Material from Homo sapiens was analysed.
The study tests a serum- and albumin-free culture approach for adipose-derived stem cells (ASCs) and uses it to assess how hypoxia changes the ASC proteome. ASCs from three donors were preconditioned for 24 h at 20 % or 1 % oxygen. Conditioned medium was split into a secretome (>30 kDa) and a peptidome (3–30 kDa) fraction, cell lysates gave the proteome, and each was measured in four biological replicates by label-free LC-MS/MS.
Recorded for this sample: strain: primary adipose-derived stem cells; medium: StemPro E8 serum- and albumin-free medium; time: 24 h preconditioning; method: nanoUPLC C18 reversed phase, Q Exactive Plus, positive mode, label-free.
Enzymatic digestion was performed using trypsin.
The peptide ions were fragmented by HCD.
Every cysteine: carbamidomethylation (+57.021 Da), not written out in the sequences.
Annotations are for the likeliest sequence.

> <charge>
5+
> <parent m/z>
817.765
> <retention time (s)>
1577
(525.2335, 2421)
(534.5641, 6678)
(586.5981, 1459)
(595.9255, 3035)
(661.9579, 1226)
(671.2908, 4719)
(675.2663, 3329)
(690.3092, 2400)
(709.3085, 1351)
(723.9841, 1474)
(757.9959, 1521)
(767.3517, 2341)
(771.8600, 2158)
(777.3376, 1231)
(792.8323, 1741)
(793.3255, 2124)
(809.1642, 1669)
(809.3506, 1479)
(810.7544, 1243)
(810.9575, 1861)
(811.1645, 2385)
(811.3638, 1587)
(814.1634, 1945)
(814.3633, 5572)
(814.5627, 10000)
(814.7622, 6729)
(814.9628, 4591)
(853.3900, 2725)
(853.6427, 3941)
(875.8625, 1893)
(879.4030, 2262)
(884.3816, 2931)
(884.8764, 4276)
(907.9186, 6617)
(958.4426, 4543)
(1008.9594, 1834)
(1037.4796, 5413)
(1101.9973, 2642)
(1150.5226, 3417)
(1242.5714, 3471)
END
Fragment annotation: internal PGGEPS 525.2335, b13³⁺ 534.5641, b15³⁺ 595.9255, b17³⁺ 671.2908, b5 675.2663, b19³⁺ 723.9841, y19³⁺ 767.3517, y11²⁺ 771.8600, b13-NH3²⁺ 792.8323, precursor-H2O⁵⁺ 814.1634, precursor-NH3⁵⁺ 814.3633, precursor-NH3⁵⁺+i 814.5627, precursor-NH3⁵⁺+2i 814.7622, precursor-NH3⁵⁺+3i 814.9628, y13²⁺ 879.4030, b15-H2O²⁺ 884.3816, b15-NH3²⁺ 884.8764, y14²⁺ 907.9186, y15²⁺ 958.4426, y16²⁺ 1008.9594, y17²⁺ 1037.4796, y18²⁺ 1101.9973, y19²⁺ 1150.5226, y21²⁺ 1242.5714
Call: GWRCDNCRRPGGEPSPEGTTGQSYNQYSQRYHQR
Match confidence: 0.90
Modified residues: only the fixed ones
Elemental formula: C168H250N60O57S2
Calculated monoisotopic mass: 4083.7950 Da
Matched intensity: 76%
Source protein: Fibronectin (FN1, P02751)
Residues: 2418-2451
Protein's organism: Homo sapiens
Neutral mass: 4083.789 Da